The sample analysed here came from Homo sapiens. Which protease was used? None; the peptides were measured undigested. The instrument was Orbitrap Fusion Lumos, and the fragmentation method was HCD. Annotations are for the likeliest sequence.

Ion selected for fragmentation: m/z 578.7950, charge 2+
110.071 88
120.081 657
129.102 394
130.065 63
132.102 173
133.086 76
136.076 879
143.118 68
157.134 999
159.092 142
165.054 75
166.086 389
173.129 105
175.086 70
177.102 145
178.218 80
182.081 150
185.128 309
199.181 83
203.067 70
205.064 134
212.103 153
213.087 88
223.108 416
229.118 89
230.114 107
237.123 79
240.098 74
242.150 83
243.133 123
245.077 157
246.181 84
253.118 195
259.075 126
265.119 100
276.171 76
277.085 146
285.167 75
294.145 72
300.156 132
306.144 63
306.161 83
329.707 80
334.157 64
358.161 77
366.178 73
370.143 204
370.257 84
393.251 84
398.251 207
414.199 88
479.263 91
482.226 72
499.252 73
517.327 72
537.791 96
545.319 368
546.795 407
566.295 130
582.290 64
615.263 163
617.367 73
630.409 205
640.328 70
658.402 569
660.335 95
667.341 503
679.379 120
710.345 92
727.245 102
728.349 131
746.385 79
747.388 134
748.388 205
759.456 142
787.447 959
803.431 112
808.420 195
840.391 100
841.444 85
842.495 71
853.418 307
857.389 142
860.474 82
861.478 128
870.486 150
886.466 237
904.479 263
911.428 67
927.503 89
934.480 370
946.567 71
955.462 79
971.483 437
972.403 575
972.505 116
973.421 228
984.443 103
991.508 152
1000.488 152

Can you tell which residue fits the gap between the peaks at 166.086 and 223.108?
Taking the difference yields 57.022, in agreement with glycine (G), residue mass 57.021.

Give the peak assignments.
imm F at 120.081, y1 at 166.086, y2 at 223.108, b2 at 285.167, y3-CH4SO at 306.144, b5^2 at 329.707, y3 at 370.143, a3 at 370.257, b3 at 398.251, a4 at 517.327, b4 at 545.319, parent-CH4SO^2 at 546.795, a5 at 630.409, b5 at 658.402, a6 at 759.456, b6 at 787.447, y7-CH4SO at 808.420, b7-CH4SO at 870.486, b8-CH4SO at 927.503, b7 at 934.480, b8 at 991.508, y8 at 1000.488

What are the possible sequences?
RQIFLEM(ox)GF 0.99

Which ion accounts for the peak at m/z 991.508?
Assignment for m/z 991.508: b8, i.e. the first 8 residues (RQIFLEMG), charge 1+.

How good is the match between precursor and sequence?
By calculation the m/z is 578.7946, which means an error of +0.7 ppm.

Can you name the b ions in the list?
b2, b3, b4, b5, b6, b7 and b8.

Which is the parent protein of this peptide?
Phenylalanine--tRNA ligase alpha subunit (FARSA, Q9Y285), residues 235 to 243.